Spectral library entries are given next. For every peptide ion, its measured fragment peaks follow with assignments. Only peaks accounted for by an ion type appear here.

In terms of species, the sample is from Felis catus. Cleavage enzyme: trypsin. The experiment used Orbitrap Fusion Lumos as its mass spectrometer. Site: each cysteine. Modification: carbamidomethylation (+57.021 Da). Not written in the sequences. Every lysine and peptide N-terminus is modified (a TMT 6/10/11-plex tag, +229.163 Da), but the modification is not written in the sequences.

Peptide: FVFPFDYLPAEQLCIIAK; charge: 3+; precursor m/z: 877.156
mz 101.07 intensity 3 (imm Q); mz 102.05 intensity 2 (imm E); mz 120.08 intensity 9 (imm F);
mz 133.04 intensity 4 (imm C(cam)); mz 136.08 intensity 40 (imm Y); mz 141.10 intensity 10 (int(PA-CO));
mz 169.10 intensity 23 (int(PA)); mz 201.09 intensity 2 (int(AE)); mz 214.15 intensity 2 (int(QL-CO));
mz 230.17 intensity 24 (tag ion); mz 240.10 intensity 5 (int(EQ-H2O)); mz 242.15 intensity 5 (int(QL));
mz 246.13 intensity 8 (int(LC-CO)); mz 258.11 intensity 6 (int(EQ)); mz 274.12 intensity 10 (int(LC));
mz 298.14 intensity 30 (int(PAE)); mz 329.14 intensity 4 (int(AEQ)); mz 349.24 intensity 5 (a1);
mz 360.15 intensity 20 (int(PFD)); mz 376.28 intensity 58 (y1); mz 377.24 intensity 19 (b1);
mz 387.21 intensity 4 (int(LCI)); mz 402.18 intensity 4 (int(QLC)); mz 411.22 intensity 3 (int(LPAE));
mz 426.20 intensity 39 (int(PAEQ)); mz 447.31 intensity 79 (y2); mz 476.31 intensity 33 (b2);
mz 507.22 intensity 3 (int(FPFD)); mz 515.26 intensity 2 (int(QLCI)); mz 539.28 intensity 10 (int(PAEQL));
mz 543.37 intensity 5 (y3-NH3); mz 560.40 intensity 72 (y3); mz 595.38 intensity 5 (a3);
mz 623.37 intensity 80 (b3); mz 673.48 intensity 35 (y4); mz 686.40 intensity 3 (y10^2+);
mz 699.31 intensity 6 (int(PAEQLC)); mz 816.48 intensity 12 (y5-NH3); mz 833.51 intensity 58 (y5);
mz 867.50 intensity 8 (b5); mz 929.57 intensity 4 (y6-NH3); mz 946.59 intensity 17 (y6);
mz 982.52 intensity 100 (b6); mz 1057.63 intensity 5 (y7-NH3); mz 1074.65 intensity 10 (y7);
mz 1117.59 intensity 9 (a7); mz 1145.58 intensity 55 (b7); mz 1203.71 intensity 4 (y8);
mz 1230.68 intensity 8 (a8); mz 1256.71 intensity 2 (y9-H2O); mz 1258.67 intensity 69 (b8);
mz 1274.73 intensity 4 (y9); mz 1371.79 intensity 21 (y10); mz 1555.79 intensity 4 (b11)
Confidence: firm, 99%